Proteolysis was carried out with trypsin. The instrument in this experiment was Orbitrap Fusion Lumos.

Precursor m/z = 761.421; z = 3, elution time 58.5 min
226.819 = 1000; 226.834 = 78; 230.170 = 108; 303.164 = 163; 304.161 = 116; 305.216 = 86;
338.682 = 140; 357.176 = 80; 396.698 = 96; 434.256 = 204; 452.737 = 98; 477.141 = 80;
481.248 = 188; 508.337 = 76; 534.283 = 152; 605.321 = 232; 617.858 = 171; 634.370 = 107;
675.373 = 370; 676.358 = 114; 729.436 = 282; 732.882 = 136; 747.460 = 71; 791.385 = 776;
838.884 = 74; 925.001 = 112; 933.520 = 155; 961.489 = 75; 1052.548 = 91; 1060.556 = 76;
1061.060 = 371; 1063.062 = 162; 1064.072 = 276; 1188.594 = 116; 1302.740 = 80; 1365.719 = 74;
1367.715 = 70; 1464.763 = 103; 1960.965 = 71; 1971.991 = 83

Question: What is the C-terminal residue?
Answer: Arginine (R).

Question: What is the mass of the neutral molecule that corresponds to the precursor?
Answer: A neutral mass of 2281.241 Da follows from (m/z − 1.00728) × 3.

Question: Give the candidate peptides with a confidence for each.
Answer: (+304.21)-EISIAN(+0.98)DK(+304.21)LQQEER (almost certain)

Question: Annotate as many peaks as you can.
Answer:
- y2, 304.161
- y7++, 617.858
- y8++, 675.373
- y9, 1464.763
- y9++, 732.882
- y13++, 925.001
- b1, 434.256
- b3, 634.370
- b4, 747.460
- b6, 933.520
- b4-H2O, 729.436
- intact tag, 305.216

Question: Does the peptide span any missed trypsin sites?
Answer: The enzyme failed to cut after K8, giving a count of 1.

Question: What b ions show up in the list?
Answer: b1, b3, b4 and b6.

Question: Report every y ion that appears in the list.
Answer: y2, y7, y8, y9 and y13.

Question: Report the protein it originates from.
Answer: Putative methyl accepting chemotaxis protein (Bd1873, Q6MLY0), residues 198 to 211.